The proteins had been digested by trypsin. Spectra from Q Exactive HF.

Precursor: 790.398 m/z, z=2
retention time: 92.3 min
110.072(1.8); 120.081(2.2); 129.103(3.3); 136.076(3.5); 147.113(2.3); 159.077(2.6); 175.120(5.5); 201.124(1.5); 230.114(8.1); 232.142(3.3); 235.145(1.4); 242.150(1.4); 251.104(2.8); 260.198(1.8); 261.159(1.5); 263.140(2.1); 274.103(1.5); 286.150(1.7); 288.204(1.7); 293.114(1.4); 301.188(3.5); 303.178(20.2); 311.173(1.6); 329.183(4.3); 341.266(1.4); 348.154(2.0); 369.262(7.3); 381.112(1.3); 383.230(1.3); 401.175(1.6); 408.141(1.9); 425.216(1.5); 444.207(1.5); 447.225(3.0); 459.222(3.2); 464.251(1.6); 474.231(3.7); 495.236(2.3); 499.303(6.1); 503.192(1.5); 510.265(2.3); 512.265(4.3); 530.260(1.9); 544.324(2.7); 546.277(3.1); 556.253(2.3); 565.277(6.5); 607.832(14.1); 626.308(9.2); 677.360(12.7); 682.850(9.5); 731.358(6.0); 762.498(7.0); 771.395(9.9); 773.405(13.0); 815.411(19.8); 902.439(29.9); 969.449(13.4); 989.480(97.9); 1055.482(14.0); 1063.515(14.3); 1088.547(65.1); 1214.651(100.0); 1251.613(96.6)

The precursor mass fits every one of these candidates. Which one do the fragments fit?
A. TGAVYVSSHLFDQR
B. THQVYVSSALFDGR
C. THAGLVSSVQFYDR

Final answer: A, TGAVYVSSHLFDQR. Matching the b and y ions to the spectrum gives 13 for A, 4 for B and 1 for C.

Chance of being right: 99%
Peak annotations: y1 = 175.120 | y2 = 303.178 | y4 = 565.277 | y6 = 815.411 | y8 = 989.480 | y8²⁺ = 495.236 | y9 = 1088.547 | y10 = 1251.613 | y10²⁺ = 626.308 | b2 = 159.077 | b3 = 230.114 | b4 = 329.183 | b9 = 902.439 | y2-NH3 = 286.150 | y3-NH3 = 401.175 | y13-NH3²⁺ = 731.358 | b4-H2O = 311.173 | b5-H2O = 474.231 | a4 = 301.188 | int(VY-CO) = 235.145 | int(LF) = 261.159 | int(VY) = 263.140 | int(SSHL) = 425.216 | H immonium = 110.072 | F immonium = 120.081 | Y immonium = 136.076